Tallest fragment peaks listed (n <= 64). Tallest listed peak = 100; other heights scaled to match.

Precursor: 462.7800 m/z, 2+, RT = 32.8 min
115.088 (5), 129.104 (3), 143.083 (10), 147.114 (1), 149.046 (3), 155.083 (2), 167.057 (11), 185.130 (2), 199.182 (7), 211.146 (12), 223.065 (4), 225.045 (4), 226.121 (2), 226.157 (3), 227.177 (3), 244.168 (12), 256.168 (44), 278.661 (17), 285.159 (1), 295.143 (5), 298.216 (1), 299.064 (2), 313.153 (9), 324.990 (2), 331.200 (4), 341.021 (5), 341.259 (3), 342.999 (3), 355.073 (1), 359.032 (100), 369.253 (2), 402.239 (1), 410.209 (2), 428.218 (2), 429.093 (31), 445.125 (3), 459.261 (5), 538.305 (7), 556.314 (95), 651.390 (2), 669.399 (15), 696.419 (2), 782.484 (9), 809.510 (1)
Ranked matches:
#1 AALLPGASPK (good)
Theoretical neutral mass: 923.5440 Da; Mass error: +1.5 ppm; Intensity explained: 60%; Cleavages seen: 8 of 9; Protein: CapZ-interacting protein (RCSD1, Q6JBY9); Position in protein: 98-107; Organism: Homo sapiens; Measured neutral mass: 923.545 Da
Peak annotations: 115.088 a(2), 129.104 y(1)-H2O, 143.083 b(2), 147.114 y(1), 155.083 int(PG), 185.130 int(AL), 199.182 int(LL-CO), 211.146 int(LP), 226.121 int(PGA), 226.157 y(2)-H2O, 227.177 int(LL), 244.168 y(2), 256.168 b(3), 278.661 y(6)²⁺, 298.216 int(ALL), 313.153 int(PGAS), 331.200 y(3), 341.259 a(4), 369.253 b(4), 402.239 y(4), 410.209 int(PGASP), 459.261 y(5), 538.305 y(6)-H2O, 556.314 y(6), 651.390 y(7)-H2O, 669.399 y(7), 782.484 y(8)

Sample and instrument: The sample material stems from Homo sapiens. Fragmentation by HCD.